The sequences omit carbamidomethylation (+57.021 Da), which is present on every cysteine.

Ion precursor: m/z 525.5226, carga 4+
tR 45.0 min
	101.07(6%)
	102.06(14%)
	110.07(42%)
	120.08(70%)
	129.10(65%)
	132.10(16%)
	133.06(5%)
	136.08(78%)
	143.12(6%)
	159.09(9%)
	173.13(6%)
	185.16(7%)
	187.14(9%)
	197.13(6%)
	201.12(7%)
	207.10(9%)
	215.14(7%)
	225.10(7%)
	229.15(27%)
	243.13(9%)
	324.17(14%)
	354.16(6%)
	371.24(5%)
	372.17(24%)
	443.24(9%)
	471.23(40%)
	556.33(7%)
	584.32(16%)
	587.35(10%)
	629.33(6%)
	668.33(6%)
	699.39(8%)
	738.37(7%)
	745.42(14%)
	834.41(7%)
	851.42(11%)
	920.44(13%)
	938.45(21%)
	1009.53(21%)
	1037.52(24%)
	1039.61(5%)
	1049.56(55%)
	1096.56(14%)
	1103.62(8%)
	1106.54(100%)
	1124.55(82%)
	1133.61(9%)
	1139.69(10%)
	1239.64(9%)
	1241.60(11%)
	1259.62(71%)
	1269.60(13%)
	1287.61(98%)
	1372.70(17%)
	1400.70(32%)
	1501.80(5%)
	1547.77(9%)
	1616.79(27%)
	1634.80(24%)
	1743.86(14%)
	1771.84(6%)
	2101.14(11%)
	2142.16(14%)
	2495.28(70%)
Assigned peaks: 132.10 y1, 229.15 y2, 699.39 y6, 851.42 b7, 938.45 b8, 1037.52 b9, 1124.55 b10, 1287.61 b11, 1400.70 b12, 1547.77 b13, 1634.80 b14, 1771.84 b15, 834.41 y15-18^2, 920.44 b8-18, 1106.54 b10-18, 1269.60 b11-18, 1616.79 b14-18, 1009.53 a9, 1096.56 a10, 1259.62 a11, 1372.70 a12, 1743.86 a15, 197.13 internal VP, 225.10 internal SH, 324.17 internal SHV, 354.16 internal FSH-18, 372.17 internal FSH, 471.23 internal FSHV, 102.06 imm. E, 110.07 imm. H, 120.08 imm. F, 136.08 imm. Y
Peptide call: RRTHNGESVSYLFSHVPL, probability 0.99
Intensity explained: 69%
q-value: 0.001
Order not shown by the fragments: R1-E7

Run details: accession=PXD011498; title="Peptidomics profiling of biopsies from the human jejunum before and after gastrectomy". The specimen is from Homo sapiens. Undigested sample; no protease applied. Instrument of acquisition: Q Exactive.